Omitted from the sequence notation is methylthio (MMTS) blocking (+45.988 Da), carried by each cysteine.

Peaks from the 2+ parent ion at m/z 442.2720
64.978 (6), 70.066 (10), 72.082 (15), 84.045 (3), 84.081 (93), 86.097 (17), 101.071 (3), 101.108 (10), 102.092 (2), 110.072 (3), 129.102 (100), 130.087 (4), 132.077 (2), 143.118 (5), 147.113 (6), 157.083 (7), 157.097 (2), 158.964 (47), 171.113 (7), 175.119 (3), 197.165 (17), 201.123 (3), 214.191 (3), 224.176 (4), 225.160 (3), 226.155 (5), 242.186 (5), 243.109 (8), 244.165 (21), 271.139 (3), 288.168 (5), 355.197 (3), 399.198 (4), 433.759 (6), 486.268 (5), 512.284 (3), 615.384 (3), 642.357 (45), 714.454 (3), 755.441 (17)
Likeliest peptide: KIGVNQPK
Confidence in the match: 0.99
Modified residues: none; Chemical formula: C39H70N12O11; Calculated mass: 882.5287 Da; Intensity explained: 75%; Backbone bonds with an ion: 5 of 7; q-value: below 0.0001; Measured neutral mass: 882.529 Da; Residues the ladder does not order: G3-V4, N5-Q6
Fragment annotation: 70.066 is imm. P; 72.082 is imm. V; 84.045 is imm. Q-NH3; 84.081 is imm. K-NH3; 86.097 is imm. L/I; 101.071 is imm. Q; 101.108 is a1; 129.102 is y1-H2O; 130.087 is y1-NH3; 147.113 is y1; 214.191 is a2; 224.176 is b2-H2O; 225.160 is b2-NH3; 226.155 is y2-H2O; 242.186 is b2; 244.165 is y2; 271.139 is internal-GVN; 355.197 is y3-NH3; 399.198 is internal-GVNQ; 433.759 is precursor-NH3++; 486.268 is y4; 642.357 is y6; 755.441 is y7

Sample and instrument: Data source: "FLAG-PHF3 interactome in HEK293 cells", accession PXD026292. Sample origin: Homo sapiens. Recorded for this sample: strain: HEK293T; material: cells (anti-FLAG immunoprecipitate); time: 48 h after transfection; extract: glycine eluate, trypsin digest. Enzyme used for proteolysis: trypsin. Acquisition: HCD on Q Exactive.